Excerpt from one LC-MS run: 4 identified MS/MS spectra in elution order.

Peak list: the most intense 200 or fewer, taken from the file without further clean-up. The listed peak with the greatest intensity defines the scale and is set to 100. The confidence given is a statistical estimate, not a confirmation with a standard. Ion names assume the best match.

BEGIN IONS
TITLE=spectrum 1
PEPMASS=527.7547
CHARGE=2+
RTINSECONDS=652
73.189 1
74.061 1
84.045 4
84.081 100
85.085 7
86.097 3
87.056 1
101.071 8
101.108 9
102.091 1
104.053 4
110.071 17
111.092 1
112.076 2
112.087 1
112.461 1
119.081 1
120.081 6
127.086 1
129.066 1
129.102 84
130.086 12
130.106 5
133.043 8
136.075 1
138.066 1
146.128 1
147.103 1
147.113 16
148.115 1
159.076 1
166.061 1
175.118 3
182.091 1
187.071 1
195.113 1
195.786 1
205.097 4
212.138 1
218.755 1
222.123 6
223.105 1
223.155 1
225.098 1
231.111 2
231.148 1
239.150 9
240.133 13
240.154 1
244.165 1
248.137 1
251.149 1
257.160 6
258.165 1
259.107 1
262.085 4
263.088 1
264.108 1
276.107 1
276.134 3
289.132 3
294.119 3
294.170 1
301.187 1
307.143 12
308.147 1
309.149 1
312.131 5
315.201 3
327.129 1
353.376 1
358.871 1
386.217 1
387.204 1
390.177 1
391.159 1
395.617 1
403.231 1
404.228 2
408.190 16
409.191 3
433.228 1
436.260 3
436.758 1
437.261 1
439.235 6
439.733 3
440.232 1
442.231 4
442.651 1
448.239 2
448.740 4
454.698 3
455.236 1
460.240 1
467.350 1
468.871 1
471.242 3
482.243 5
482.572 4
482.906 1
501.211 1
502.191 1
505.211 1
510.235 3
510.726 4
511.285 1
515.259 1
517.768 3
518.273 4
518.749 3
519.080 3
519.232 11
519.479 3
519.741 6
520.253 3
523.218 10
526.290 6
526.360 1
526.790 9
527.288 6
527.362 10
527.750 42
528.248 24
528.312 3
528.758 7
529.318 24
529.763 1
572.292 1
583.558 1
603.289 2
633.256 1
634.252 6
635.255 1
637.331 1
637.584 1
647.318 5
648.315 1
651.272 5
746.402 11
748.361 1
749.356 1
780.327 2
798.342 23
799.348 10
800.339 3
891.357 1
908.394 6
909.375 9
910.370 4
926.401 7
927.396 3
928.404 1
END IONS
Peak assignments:
imm T 74.061
imm Q-NH3 84.045
imm K-NH3 84.081
imm K-NH3 iso1 85.085
imm Q 101.071
a1 101.108
imm F 120.081
y1-H2O 129.102
y1-NH3 130.086
y1-H2O iso1 130.106
imm C(cam) 133.043
y1 147.113
y1 iso1 148.115
b2-H2O 239.150
b2-NH3 240.133
b2-H2O iso1 240.154
b2 257.160
b2 iso1 258.165
y2-H2O 289.132
y2 307.143
y2 iso1 308.147
b3-H2O 386.217
b3-NH3 387.204
y3-H2O 390.177
internal-FQD 391.159
b3 404.228
y3 408.190
y3 iso1 409.191
b7²⁺ 454.698
y4-H2O 505.211
b4-NH3 515.259
parent-H2O²⁺ 518.749
y4 523.218
parent²⁺ 527.750
parent²⁺ iso1 528.248
y5-NH3 634.252
y5-NH3 iso1 635.255
b5 647.318
y5 651.272
b6 748.361
y6-H2O 780.327
y6 798.342
y6 iso1 799.348
b7-NH3 891.357
b7 908.394
y7-NH3 909.375
y7-NH3 iso1 910.370
y7 926.401
y7 iso1 927.396
y7 iso2 928.404
Proposed peptide: KQFQDTC[Carbamidomethyl]K [almost certain]
Mods: carbamidomethylation on C7; Intensity explained: 64%

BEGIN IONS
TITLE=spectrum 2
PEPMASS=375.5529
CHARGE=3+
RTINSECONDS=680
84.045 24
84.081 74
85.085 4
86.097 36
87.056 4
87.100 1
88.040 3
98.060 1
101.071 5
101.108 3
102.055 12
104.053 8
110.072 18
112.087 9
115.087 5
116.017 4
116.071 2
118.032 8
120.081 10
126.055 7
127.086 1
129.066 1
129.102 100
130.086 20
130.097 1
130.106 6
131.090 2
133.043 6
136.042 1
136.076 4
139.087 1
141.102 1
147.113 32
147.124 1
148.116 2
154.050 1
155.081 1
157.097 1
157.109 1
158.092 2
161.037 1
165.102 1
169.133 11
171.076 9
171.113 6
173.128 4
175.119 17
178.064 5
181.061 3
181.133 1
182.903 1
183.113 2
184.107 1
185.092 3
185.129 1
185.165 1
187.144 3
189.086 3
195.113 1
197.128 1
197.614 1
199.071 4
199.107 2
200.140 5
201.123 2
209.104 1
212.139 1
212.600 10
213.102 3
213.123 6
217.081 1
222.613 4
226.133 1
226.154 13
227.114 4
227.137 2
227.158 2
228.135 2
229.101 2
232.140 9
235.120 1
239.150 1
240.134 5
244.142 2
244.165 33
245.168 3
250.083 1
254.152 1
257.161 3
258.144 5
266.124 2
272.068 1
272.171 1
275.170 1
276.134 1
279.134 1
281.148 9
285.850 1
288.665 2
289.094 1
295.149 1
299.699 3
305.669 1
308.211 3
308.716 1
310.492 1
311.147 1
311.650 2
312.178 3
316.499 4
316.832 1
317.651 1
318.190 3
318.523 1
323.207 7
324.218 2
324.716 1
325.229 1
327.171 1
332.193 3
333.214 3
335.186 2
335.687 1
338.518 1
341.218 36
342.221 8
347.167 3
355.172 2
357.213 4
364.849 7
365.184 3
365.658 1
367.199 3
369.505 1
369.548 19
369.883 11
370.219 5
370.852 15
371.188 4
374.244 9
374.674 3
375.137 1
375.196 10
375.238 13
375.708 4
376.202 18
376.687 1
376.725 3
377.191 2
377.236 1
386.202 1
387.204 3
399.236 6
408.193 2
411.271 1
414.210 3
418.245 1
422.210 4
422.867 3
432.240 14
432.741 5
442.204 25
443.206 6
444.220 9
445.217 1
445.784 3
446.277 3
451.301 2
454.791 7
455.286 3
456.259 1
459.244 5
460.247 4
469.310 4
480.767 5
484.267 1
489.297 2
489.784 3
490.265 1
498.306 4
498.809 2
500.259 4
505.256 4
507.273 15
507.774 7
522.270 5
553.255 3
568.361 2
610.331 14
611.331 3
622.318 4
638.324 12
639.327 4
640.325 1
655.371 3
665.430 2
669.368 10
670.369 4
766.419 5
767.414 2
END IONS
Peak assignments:
imm E-H2O 84.045
imm K-NH3 84.081
imm K-NH3 iso1 85.085
imm K 101.108
a1 102.055
imm R-NH3 112.087
y1-H2O 129.102
y1-NH3 130.086
y1-H2O iso1 130.106
y1-NH3 iso1 131.090
y1 147.113
y1 iso1 148.116
y3²⁺ 171.113
a2 189.086
b2-H2O 199.071
b2 217.081
y2-H2O 226.154
y2-NH3 227.137
y2-H2O iso1 227.158
y2 244.165
y2 iso1 245.168
b5²⁺ 279.134
y3-H2O 323.207
y6²⁺ 333.214
y3 341.218
y3 iso1 342.221
parent-H2O³⁺ 369.548
parent-H2O³⁺ iso1 369.883
parent-H2O³⁺ iso2 370.219
y7²⁺ 411.271
b8-H2O²⁺ 432.240
b8-H2O²⁺ iso1 432.741
b4-H2O 442.204
b4-H2O iso1 443.206
y8-H2O²⁺ 445.784
y8-NH3²⁺ 446.277
y4-H2O 451.301
y8²⁺ 454.791
y4 469.310
b9-H2O²⁺ 480.767
y9-H2O²⁺ 489.297
y9-NH3²⁺ 489.784
y9²⁺ 498.306
y9²⁺ iso1 498.809
b6-H2O 638.324
b6-H2O iso1 639.327
b6-H2O iso2 640.325
y6 665.430
b7-H2O 766.419
Proposed peptide: ESSRPVKPPK [almost certain]
Mods: none; Intensity explained: 49%

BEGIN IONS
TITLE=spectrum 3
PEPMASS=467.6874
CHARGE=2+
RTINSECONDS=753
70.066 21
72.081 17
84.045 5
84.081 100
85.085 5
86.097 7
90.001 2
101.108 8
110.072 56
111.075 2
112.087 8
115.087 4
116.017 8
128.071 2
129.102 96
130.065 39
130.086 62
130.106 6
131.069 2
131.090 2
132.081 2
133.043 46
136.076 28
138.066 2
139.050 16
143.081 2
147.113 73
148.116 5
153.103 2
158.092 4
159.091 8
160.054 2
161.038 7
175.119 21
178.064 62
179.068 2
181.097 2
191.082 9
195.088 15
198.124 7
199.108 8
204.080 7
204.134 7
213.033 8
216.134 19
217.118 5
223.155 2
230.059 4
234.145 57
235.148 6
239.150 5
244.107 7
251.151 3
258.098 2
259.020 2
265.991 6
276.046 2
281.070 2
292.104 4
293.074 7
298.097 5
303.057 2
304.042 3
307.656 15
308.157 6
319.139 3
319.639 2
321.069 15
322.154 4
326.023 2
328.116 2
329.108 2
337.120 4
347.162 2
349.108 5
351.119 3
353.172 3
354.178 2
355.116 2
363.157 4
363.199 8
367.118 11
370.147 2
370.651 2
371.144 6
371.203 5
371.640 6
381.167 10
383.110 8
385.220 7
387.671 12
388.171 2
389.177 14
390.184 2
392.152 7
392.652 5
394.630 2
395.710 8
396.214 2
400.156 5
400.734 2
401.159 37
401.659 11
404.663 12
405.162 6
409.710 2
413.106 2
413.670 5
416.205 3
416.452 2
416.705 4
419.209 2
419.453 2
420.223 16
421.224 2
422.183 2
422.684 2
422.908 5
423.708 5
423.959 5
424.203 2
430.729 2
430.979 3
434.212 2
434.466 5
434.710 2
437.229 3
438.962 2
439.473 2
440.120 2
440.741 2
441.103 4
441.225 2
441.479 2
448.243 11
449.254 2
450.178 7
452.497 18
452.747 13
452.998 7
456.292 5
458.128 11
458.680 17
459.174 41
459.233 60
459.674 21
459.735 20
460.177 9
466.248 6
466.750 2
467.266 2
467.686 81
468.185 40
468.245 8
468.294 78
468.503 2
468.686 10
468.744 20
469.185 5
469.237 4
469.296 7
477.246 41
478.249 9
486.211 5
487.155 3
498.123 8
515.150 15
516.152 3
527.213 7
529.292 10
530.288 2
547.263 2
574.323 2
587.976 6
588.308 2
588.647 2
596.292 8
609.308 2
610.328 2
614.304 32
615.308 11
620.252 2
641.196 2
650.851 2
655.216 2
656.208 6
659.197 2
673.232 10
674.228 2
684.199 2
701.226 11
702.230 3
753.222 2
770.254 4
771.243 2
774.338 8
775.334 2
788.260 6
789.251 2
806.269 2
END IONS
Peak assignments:
imm K-NH3 84.081
imm K-NH3 iso1 85.085
imm K 101.108
imm H 110.072
imm H iso1 111.075
y1-H2O 129.102
y1-NH3 130.086
y1-H2O iso1 130.106
y1-NH3 iso1 131.090
a1 133.043
y1 147.113
y1 iso1 148.116
imm W 159.091
internal-HG 195.088
y2-H2O 216.134
y2-NH3 217.118
y2 234.145
y2 iso1 235.148
internal-GW 244.107
a2 293.074
internal-C[Carbamidomethyl]H 298.097
b2-H2O 303.057
y5²⁺ 307.656
y5²⁺ iso1 308.157
b2 321.069
b5²⁺ 351.119
internal-C[Carbamidomethyl]HG 355.116
internal-HGW 381.167
y6²⁺ 387.671
y6²⁺ iso1 388.171
b6²⁺ 394.630
y3 420.223
y3 iso1 421.224
b3-H2O 440.120
b3 458.128
parent-H2O²⁺ 458.680
parent-NH3²⁺ 459.174
y4-H2O 459.233
parent-NH3²⁺ iso1 459.674
parent-NH3²⁺ iso2 460.177
parent²⁺ 467.686
parent²⁺ iso1 468.185
y4 477.246
y4 iso1 478.249
a4 487.155
b4 515.150
b4 iso1 516.152
y5-H2O 596.292
y5 614.304
y5 iso1 615.308
a5 673.232
b5 701.226
b5 iso1 702.230
b6-H2O 770.254
y6 774.338
y6 iso1 775.334
b6 788.260
Proposed peptide: C[Carbamidomethyl]C[Carbamidomethyl]HGWSK [almost certain]
Mods: carbamidomethylation on C1 and carbamidomethylation on C2; Intensity explained: 55%

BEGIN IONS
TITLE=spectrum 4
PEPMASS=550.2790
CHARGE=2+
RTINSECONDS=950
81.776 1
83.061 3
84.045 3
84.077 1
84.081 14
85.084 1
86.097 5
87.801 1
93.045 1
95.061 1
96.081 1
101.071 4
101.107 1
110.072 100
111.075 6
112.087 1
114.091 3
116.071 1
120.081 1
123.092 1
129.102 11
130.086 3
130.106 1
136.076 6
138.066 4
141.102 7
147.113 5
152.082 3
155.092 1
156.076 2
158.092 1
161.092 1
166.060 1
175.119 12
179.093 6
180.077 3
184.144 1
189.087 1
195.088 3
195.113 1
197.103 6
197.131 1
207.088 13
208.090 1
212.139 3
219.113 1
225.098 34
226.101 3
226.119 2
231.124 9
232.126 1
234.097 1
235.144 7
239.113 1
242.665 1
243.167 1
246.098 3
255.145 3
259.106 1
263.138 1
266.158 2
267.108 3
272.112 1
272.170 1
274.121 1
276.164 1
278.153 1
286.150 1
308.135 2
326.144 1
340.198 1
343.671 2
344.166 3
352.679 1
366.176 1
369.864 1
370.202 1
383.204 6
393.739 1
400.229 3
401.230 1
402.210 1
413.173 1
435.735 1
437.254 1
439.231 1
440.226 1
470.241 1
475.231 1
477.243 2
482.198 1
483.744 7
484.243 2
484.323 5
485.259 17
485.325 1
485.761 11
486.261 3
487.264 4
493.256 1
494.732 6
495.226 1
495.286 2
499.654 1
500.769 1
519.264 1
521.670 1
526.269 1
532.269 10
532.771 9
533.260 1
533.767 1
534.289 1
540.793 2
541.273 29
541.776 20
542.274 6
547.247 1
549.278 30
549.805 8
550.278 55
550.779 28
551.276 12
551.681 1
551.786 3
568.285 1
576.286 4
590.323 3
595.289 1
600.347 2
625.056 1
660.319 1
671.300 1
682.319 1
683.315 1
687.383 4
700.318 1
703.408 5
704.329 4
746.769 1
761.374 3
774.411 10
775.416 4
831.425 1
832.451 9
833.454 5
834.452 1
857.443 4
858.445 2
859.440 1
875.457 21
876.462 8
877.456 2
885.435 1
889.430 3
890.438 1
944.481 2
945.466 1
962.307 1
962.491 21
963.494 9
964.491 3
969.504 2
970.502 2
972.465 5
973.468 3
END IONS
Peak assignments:
imm Q-NH3 84.045
imm L/I 86.097
imm Q 101.071
imm H 110.072
imm H iso1 111.075
imm R-NH3 112.087
y1-NH3 158.092
internal-ST-CO 161.092
y1 175.119
internal-ST 189.087
a2 197.103
b2-H2O 207.088
b2-H2O iso1 208.090
b2 225.098
b2 iso1 226.101
internal-PQ 226.119
y2-NH3 286.150
b3-H2O 308.135
b3 326.144
y3-NH3 383.204
y3 400.229
y3 iso1 401.230
b4 413.173
b5-H2O 482.198
y4 487.264
parent-H2O²⁺ 541.273
parent-H2O²⁺ iso1 541.776
parent-H2O²⁺ iso2 542.274
parent²⁺ 550.278
parent²⁺ iso1 550.779
parent²⁺ iso2 551.276
b6-H2O 595.289
y5 600.347
b7-H2O 682.319
y6 687.383
y7 774.411
y7 iso1 775.416
y8-H2O 857.443
y8-H2O iso1 858.445
y8-H2O iso2 859.440
y8 875.457
y8 iso1 876.462
y9-H2O 944.481
y9-NH3 945.466
y9 962.491
y9 iso1 963.494
y9 iso2 964.491
Proposed peptide: HSTSSLSPQR [almost certain]
Mods: none; Intensity explained: 58%

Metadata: The sample is from Homo sapiens. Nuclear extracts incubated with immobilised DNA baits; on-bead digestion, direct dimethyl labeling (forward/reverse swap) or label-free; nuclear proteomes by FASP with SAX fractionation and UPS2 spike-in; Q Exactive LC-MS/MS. Experimental condition: material: peripheral blood mononuclear cell nuclear extract; treatment: none (nuclear proteome); extract: nuclear extract, FASP digest; method: label-free, SAX fractionation; fraction: SAX pH 11. Protein cleavage by trypsin. How were the ions fragmented? By HCD.